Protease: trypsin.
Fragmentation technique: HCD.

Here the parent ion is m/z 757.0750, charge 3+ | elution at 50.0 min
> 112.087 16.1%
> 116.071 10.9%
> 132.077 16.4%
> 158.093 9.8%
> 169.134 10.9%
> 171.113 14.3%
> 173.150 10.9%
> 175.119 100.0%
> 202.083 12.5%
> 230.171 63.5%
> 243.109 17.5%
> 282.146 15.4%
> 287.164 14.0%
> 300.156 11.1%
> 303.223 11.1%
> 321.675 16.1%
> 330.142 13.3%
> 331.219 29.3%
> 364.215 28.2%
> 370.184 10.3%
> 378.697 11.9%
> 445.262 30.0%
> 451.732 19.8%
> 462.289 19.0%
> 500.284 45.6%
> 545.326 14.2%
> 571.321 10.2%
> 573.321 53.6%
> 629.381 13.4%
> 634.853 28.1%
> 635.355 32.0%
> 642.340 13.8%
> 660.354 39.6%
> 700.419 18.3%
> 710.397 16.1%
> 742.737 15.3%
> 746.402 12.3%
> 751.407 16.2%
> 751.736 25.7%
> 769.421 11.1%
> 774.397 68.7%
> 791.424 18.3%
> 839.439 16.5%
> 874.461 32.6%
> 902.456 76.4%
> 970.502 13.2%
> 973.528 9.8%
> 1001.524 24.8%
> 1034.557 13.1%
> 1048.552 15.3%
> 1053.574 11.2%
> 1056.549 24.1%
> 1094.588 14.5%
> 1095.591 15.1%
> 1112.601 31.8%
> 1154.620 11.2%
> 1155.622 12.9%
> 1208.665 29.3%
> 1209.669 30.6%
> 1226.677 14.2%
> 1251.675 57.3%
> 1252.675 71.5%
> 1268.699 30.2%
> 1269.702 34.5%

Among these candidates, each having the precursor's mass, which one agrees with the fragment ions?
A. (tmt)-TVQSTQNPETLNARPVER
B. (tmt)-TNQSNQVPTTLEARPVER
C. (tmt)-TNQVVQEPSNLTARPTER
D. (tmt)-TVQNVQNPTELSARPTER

B fits best. Per candidate, the matched b and y ions number 4 for A, 12 for B, 4 for C and 2 for D.

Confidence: 99%
Assigned peaks:
175.119 → y1
500.284 → y4
364.215 → y6++
1268.699 → y11
634.853 → y11++
331.219 → b1
445.262 → b2
573.321 → b3
660.354 → b4
774.397 → b5
902.456 → b6
1001.524 → b7
158.093 → y1-NH3
710.397 → y6-NH3
839.439 → y7-NH3
1053.574 → y9-NH3
1154.620 → y10-NH3
1251.675 → y11-NH3
642.340 → b4-H2O
303.223 → a1
545.326 → a3
746.402 → a5
874.461 → a6
973.528 → a7
751.407 → p-NH3+++
202.083 → internal SN
243.109 → internal NQ
282.146 → internal PTT-H2O
300.156 → internal PTT
330.142 → internal NQS
112.087 → immonium R-NH3
230.171 → intact tag
635.355 → y11++ isotope
751.736 → p-NH3+++ isotope
1155.622 → y10-NH3 isotope
1252.675 → y11-NH3 isotope
1269.702 → y11 isotope